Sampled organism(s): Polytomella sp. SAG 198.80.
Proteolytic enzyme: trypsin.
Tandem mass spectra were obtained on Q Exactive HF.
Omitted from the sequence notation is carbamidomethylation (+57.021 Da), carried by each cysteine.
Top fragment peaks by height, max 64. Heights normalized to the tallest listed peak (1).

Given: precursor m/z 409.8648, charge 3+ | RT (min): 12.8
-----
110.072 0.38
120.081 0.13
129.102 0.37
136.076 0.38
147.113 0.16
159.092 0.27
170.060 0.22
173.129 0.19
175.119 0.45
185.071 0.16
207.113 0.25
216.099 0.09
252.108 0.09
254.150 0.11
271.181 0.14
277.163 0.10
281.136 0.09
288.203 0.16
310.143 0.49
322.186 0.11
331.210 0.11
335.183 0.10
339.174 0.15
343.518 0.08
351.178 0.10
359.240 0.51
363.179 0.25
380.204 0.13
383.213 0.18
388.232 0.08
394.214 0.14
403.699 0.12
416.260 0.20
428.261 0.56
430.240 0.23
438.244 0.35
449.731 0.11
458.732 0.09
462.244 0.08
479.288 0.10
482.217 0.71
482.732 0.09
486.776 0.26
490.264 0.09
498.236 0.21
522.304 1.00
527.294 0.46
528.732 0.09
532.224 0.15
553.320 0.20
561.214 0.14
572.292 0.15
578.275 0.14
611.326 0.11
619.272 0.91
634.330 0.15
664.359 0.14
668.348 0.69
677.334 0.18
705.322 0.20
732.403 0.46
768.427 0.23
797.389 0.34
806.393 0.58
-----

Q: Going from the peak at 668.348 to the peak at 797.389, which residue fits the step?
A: For a gap of 129.041, the match is glutamate (E), with residue mass 129.043.

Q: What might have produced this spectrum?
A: MAEVEGLDAHR
Estimated confidence: 0.99

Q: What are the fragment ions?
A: 175.12 (y1), 383.21 (y3), 498.24 (y4), 611.33 (y5), 668.35 (y6), 797.39 (y7), 185.07 (b2-H2O), 110.07 (immonium H)

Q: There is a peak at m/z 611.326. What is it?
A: m/z 611.326 is assigned as y5, that is, the last 5 residues (LDAHR), charge 1+.

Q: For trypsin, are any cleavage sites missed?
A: Zero missed sites.